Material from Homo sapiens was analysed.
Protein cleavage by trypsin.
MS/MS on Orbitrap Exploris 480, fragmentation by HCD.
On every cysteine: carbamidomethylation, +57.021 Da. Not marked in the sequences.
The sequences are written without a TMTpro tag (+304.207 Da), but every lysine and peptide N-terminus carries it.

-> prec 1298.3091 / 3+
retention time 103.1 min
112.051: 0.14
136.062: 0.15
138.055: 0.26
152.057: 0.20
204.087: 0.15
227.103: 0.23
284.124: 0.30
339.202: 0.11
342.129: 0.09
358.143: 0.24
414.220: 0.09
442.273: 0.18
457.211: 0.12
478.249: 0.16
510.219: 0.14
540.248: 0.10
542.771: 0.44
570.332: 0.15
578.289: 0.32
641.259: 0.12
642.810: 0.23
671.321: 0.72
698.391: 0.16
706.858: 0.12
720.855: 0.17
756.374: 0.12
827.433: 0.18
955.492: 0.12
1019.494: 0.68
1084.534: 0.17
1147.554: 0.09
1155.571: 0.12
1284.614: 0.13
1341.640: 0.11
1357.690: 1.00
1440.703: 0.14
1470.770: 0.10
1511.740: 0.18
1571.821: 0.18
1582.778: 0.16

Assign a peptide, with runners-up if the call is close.
HQQEQEAEGVAAPADPEMVTLPLQPSSTMGQVGR [high]

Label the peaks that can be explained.
internal PE = 227.103; internal PAD = 284.124; internal PLQ = 339.202; internal DPE = 342.129; internal PEM = 358.143; b4 2+ = 414.220; b1 = 442.273; internal PEMV = 457.211; b5 2+ = 478.249; internal PADPE = 510.219; b6 2+ = 542.771; b2 = 570.332; b7 2+ = 578.289; internal PADPEM = 641.259; b8 2+ = 642.810; b9 2+ = 671.321; b3 = 698.391; b10 2+ = 720.855; b11 2+ = 756.374; b4 = 827.433; b5 = 955.492; y10 = 1019.494; b6 = 1084.534; y11 = 1147.554; b7 = 1155.571; b8 = 1284.614; b9 = 1341.640; y13 = 1357.690; b10 = 1440.703; y14 = 1470.770; b11 = 1511.740; y15 = 1571.821; b12 = 1582.778